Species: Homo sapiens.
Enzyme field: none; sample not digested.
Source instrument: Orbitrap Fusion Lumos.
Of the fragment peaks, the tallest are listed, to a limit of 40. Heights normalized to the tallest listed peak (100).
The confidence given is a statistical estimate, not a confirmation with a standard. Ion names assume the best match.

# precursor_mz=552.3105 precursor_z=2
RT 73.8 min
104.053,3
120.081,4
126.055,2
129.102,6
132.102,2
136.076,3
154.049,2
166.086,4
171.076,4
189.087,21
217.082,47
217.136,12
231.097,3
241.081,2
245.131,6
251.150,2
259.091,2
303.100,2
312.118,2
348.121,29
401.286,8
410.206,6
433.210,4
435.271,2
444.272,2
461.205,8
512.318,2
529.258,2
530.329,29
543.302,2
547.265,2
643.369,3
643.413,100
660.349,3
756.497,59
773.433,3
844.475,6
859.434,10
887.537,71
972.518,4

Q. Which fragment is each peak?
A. y_1 +L (132.102), y_3 +RL (401.286), y_4 +E (530.329), y_5 +L (643.413), y_6 +I (756.497), y_7 +M (887.537), y_7++ (444.272), b_2 +SE (217.082), b_3 +M (348.121), b_4 +I (461.205), b_7 +LER (859.434), b_8 +L (972.518), y_4-H2O (512.318), y_7-H2O++ (435.271), a_2 (189.087), a_4 (433.210), prec-H2O++ (543.302), internal MI-CO (217.136), internal MI (245.131), Imm-M (104.053)

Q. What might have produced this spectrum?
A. {"SEMILERLL": 0.99}

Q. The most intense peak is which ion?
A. What appears at m/z 643.413 is y_5, namely the last 5 residues (LERLL), charge 1+.

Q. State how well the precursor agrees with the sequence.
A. The deviation from the calculated m/z of 552.3101 is +0.7 ppm.